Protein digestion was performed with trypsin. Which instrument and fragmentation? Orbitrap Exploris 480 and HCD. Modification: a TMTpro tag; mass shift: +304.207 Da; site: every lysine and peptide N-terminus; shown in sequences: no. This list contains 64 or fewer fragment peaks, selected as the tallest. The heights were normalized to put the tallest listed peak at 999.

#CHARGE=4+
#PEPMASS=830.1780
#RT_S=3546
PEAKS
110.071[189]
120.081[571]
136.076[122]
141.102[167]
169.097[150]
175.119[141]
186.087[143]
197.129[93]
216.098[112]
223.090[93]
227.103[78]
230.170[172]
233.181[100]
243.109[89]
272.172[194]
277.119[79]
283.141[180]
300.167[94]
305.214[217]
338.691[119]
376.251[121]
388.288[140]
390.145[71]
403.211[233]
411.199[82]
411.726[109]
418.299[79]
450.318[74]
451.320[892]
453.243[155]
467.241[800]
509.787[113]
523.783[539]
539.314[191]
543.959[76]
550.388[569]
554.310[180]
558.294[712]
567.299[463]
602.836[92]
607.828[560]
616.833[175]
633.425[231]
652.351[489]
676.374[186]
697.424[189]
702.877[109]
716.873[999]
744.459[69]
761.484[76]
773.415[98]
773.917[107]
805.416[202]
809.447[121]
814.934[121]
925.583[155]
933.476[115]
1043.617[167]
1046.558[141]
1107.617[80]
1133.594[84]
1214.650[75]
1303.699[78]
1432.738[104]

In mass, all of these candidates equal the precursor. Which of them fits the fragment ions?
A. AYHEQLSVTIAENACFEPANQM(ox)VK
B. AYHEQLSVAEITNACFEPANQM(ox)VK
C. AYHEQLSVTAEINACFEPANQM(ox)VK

Option B, AYHEQLSVAEITNACFEPANQM(ox)VK. Number of matched b and y ions: 18 for A, 23 for B and 19 for C.

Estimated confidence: 99%
Identified fragments: 716.873 [b10²⁺], 451.320 [y1], 467.241 [b5²⁺], 558.294 [b7-H2O²⁺], 120.081 [immonium F], 550.388 [y2], 607.828 [b8-H2O²⁺], 523.783 [b6²⁺], 652.351 [b9²⁺], 567.299 [b7²⁺], 403.211 [b4²⁺], 633.425 [y3-CH4SO], 305.214 [intact tag], 805.416 [b4], 539.314 [b2], 697.424 [y3], 110.071 [immonium H], 676.374 [b3], 283.141 [internal-PAN], 554.310 [y7²⁺], 616.833 [b8²⁺], 1043.617 [y7-CH4SO], 141.102 [internal-PA-CO], 169.097 [internal-PA], 186.087 [internal-NA], 1046.558 [b6], 136.076 [immonium Y], 376.251 [b1], 814.934 [b12-H2O²⁺], 338.691 [b3²⁺], 933.476 [b5], 216.098 [internal-TN], 773.917 [b11²⁺ 13C], 1432.738 [b10], 773.415 [b11²⁺], 243.109 [internal-NQ], 1133.594 [b7], 411.199 [internal-PANQ], 1107.617 [y7], 277.119 [internal-FE], 227.103 [internal-EP], 1303.699 [b9], 761.484 [y4-CH4SO], 1214.650 [b8-H2O], 390.145 [internal-NQM(ox)]